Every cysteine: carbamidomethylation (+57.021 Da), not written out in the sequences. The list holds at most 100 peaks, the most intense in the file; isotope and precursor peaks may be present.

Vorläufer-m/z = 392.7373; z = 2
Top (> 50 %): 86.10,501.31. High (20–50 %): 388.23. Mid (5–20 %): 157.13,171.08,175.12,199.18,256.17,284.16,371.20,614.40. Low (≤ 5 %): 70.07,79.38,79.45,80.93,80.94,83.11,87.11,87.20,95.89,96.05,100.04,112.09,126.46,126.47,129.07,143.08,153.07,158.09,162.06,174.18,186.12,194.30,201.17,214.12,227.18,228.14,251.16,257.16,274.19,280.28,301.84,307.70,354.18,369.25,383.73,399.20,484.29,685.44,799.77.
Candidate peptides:
  (ac)-GALINVR (0.99)
Modified residues: acetylation on the N-terminus | Chemical formula: C34H61N11O10 | Calculated monoisotopic mass: 783.4603 Da | Precursor mass error: -0.3 ppm | Explained intensity: 92% | Bond coverage: 6 of 6 | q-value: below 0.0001 | Source protein: W2 domain-containing protein (SMACR_06459, A0A8S8ZMJ6) | Residues: 2-8 | Species: Sordaria macrospora | Measured neutral mass: 783.460 Da
Marked peaks: immonium L/I = 86.10, b1 = 100.04, immonium R-NH3 = 112.09, a2 = 143.08, b2-H2O = 153.07, y1-NH3 = 158.09, b2 = 171.08, y1 = 175.12, NV-CO internal = 186.12, LI-CO internal = 199.18, NV internal = 214.12, LI internal = 227.18, IN internal = 228.14, y4^2 = 251.16, a3 = 256.17, y2-NH3 = 257.16, y2 = 274.19, b3 = 284.16, y5^2 = 307.70, y3-NH3 = 371.20, precursor-H2O^2 = 383.73, y3 = 388.23, y4-NH3 = 484.29, y4 = 501.31, y5 = 614.40

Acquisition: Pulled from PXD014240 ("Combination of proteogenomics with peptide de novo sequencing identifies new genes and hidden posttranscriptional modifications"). Taxon: Sordaria macrospora. Sample details: strain: R19027 (wild type); genotype: wild type; genome: PRJNA391581; material: mycelium; time: 7 days; medium: BMM liquid medium; method: trypsin digestion, pH 8. Protease used: trypsin.